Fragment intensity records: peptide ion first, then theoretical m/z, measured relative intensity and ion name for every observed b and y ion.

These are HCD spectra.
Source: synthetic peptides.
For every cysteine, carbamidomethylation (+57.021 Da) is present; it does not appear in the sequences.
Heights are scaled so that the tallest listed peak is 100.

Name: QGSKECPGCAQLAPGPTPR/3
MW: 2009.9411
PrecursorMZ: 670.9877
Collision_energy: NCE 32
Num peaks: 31
175.1190 1 y1
186.0873 1 b2
235.6397 2 y4^2
272.1717 2 y2
273.1194 1 b3
312.6768 19 y6^2
348.1954 2 y7^2
422.6845 3 b8^2
470.2722 5 y4
502.6999 3 b9^2
527.2936 10 y5
530.2569 1 b5
538.2184 6 b10^2
602.2477 8 b11^2
624.3464 100 y6
658.7897 3 b12^2
661.3377 1 y13^2
690.2875 4 b6
694.3083 1 b13^2
695.3835 32 y7
787.3403 1 b7
808.4676 17 y8
844.3618 2 b8
936.5261 7 y9
941.9485 1 y18^2
1004.3925 1 b9
1007.5632 5 y10
1075.4296 3 b10
1167.5939 1 y11
1203.4882 1 b11
1387.6093 1 b13

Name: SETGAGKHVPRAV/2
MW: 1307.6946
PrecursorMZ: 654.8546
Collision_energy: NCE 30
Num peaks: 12
217.0819 20 b2
375.1510 11 b4
432.2641 13 y8^2
442.2773 100 y4
496.2934 28 y10^2
541.3456 46 y5
546.8173 88 y11^2
560.7965 12 b11^2
678.4045 69 y6
768.3635 12 b8
863.5210 22 y8
867.4319 47 b9

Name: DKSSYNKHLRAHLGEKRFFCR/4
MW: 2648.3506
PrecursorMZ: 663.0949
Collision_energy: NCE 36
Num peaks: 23
175.1190 5 y1
244.1292 8 b2
331.1612 4 b3
457.2449 29 y6^2
482.2180 1 y3
550.2769 1 y8^2
563.9755 2 y13^3
606.8190 2 y9^2
609.6617 6 y14^3
629.2864 3 y4
652.3601 4 y15^3
675.3484 2 y10^2
690.3744 10 y16^3
710.8669 4 y11^2
744.7288 12 y17^3
772.4100 4 b19^3
773.7395 33 y18^3
788.9175 1 y12^2
802.7502 100 y19^3
845.4485 1 y20^3
845.4595 1 y13^2
868.9450 2 b15^2
913.9890 1 y14^2

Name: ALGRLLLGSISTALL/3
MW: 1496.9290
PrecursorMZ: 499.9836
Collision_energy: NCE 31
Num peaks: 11
132.1019 75 y1
185.1284 67 b2
242.1499 1 b3
245.1860 66 y2
316.2231 25 y3
369.2552 100 b7^2
497.8240 1 b10^2
591.8639 1 b12^2
627.3824 22 b13^2
683.9245 3 b14^2
1253.7576 3 b13

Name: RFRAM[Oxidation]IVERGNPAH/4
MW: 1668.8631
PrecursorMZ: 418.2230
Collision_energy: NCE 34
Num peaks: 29
156.0768 100 y1
162.5870 1 y3^2
226.7883 1 b5^3
227.1139 4 y2
230.6426 5 b3^2
266.1612 1 b4^2
304.1768 2 b2
324.1666 6 y3
326.1697 1 y6^2
339.6789 1 b5^2
390.6910 1 y7^2
392.5537 2 b9^3
396.2209 3 b6^2
411.5609 2 b10^3
438.2096 1 y4
445.7551 2 b7^2
449.5752 25 b11^3
481.9261 12 b12^3
495.2310 1 y5
496.7672 3 y9^2
505.2613 1 y13^3
505.6051 15 b13^3
510.2764 3 b8^2
531.3150 1 b4
616.8376 1 b10^2
673.8591 1 b11^2
722.3855 1 b12^2
780.3748 1 y7
879.4431 1 y8

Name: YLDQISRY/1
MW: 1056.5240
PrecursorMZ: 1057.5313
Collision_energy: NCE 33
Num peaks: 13
182.0812 1 y1
277.1547 17 b2
338.1823 4 y2
392.1816 11 b3
425.2143 5 y3
520.2402 25 b4
538.2984 5 y4
633.3243 9 b5
666.3569 100 y5
720.3563 2 b6
781.3839 7 y6
876.4574 15 b7
894.4680 99 y7